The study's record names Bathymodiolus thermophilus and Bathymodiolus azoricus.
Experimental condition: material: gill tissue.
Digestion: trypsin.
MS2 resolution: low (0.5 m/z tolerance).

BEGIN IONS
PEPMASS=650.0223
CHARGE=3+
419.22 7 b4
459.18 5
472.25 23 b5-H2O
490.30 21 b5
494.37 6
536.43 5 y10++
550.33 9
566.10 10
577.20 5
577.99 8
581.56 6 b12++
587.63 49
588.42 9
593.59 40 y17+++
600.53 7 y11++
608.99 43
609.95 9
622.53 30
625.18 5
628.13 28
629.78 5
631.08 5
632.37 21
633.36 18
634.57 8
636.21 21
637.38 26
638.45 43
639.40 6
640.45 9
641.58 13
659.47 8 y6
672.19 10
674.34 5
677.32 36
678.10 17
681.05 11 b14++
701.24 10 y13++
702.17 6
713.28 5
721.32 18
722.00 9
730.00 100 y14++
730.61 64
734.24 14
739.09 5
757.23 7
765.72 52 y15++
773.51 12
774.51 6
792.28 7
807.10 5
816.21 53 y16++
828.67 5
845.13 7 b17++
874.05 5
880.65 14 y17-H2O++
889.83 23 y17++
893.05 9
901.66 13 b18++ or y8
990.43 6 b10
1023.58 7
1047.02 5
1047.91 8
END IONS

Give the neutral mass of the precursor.
With 1.00728 as the proton mass, (m/z − 1.00728) × 3 = 1947.045 Da.

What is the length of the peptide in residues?
Residues: 19.

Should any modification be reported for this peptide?
Nope.

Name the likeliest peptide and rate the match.
GLFTAGSDKLGNQANTILK
Confidence: 99%